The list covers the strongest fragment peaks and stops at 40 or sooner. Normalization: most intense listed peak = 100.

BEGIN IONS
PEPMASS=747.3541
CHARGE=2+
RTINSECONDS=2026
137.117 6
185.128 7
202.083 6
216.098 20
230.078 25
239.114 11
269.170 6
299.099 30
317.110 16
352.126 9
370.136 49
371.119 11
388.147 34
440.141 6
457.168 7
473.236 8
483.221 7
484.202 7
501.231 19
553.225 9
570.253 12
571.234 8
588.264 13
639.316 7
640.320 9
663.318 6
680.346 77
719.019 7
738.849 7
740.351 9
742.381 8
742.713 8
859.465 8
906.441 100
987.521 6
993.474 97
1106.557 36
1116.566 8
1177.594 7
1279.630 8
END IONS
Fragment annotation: 137.117 (y1-H2O), 185.128 (internal AL), 202.083 (a2), 230.078 (b2), 269.170 (y2), 299.099 (b3-H2O), 317.110 (b3), 370.136 (b4-H2O), 371.119 (b4-NH3), 388.147 (b4), 473.236 (a5), 483.221 (b5-H2O), 484.202 (b5-NH3), 501.231 (b5), 570.253 (b6-H2O), 571.234 (b6-NH3), 588.264 (b6), 663.318 (y6-NH3), 680.346 (y6), 906.441 (y8), 993.474 (y9), 1106.557 (y10), 1177.594 (y11)
Proposed sequence: DNSALSPEPGQENK[+8.0142] (confidence 99%)
Chemical formula: C54[13C]6H96N16[15N]2O26 | Calculated mass: 1492.6885 Da | Precursor error: +3.4 ppm | Cleavages seen: 7 of 13 | Neutral mass: 1492.694 Da | Residues the ladder does not order: D1-N2, P7-E8, P9-E12, N13-K14

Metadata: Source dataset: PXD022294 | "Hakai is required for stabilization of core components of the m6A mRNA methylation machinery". Species of origin: Drosophila melanogaster. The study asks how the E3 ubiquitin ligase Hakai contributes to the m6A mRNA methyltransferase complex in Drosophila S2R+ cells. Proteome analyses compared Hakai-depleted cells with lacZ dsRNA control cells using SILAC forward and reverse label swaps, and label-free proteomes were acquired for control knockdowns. Recorded for this sample: strain: S2R+; material: cells; silac mix: Hakai knockdown (heavy) vs lacZ control knockdown (light), forward. enzyme=trypsin. The instrument was Q Exactive Plus, and the fragmentation method was HCD.